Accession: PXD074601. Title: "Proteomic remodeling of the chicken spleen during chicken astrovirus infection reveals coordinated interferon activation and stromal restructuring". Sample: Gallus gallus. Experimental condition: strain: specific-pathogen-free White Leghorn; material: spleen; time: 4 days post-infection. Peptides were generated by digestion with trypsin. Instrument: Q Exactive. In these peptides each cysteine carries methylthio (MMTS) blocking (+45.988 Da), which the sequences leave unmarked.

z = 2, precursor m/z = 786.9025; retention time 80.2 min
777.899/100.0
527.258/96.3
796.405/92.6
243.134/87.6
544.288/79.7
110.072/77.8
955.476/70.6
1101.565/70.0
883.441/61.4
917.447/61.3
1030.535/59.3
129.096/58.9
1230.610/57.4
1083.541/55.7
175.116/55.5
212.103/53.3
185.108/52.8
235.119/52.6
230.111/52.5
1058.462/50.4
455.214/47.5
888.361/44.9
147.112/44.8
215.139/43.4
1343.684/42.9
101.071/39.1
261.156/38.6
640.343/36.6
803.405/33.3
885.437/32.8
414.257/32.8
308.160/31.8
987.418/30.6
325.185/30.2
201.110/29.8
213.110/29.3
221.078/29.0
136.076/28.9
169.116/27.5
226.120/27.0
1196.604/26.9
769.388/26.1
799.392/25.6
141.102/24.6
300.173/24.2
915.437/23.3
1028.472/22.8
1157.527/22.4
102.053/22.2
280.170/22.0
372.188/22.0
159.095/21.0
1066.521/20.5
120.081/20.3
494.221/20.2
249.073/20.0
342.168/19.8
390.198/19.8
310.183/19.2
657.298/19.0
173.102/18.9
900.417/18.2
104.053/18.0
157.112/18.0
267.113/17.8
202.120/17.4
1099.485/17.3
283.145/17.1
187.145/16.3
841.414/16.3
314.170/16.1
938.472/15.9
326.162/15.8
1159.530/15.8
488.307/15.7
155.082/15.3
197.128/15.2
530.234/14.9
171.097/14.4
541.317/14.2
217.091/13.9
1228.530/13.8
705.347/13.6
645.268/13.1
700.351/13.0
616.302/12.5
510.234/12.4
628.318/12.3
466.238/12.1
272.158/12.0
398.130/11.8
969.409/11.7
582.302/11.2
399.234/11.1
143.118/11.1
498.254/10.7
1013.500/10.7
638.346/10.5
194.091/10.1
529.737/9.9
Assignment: QTLEALNYLHENK
Conf.: 0.99
Mods: none | Calculated mass: 1571.7944 Da | Error: -2.5 ppm | Explained intensity: 38% | Cleavages seen: 11 of 12 | Protein: non-specific serine/threonine protein kinase (SLK, E1BQV7) | Location: 138-150 | Organism: Gallus gallus | Neutral mass: 1571.790 Da | Order not fixed by the main ion series: Q1-T2
Matched peaks: 101.071 is a1 | 110.072 is immonium H | 136.076 is immonium Y | 147.112 is y1 | 202.120 is a2 | 212.103 is b2-18 | 230.111 is b2 | 261.156 is y2 | 314.170 is LEA internal | 325.185 is b3-18 | 372.188 is y3-18 | 390.198 is y3 | 455.214 is b4-17 | 510.234 is y4-17 | 527.258 is y4 | 638.346 is b6-18 | 640.343 is y5 | 705.347 is b12-17^2 | 777.899 is prec-18^2 | 803.405 is y6 | 900.417 is y7-17 | 917.447 is y7 | 1013.500 is y8-17 | 1030.535 is y8 | 1083.541 is y9-18 | 1101.565 is y9 | 1230.610 is y10 | 1343.684 is y11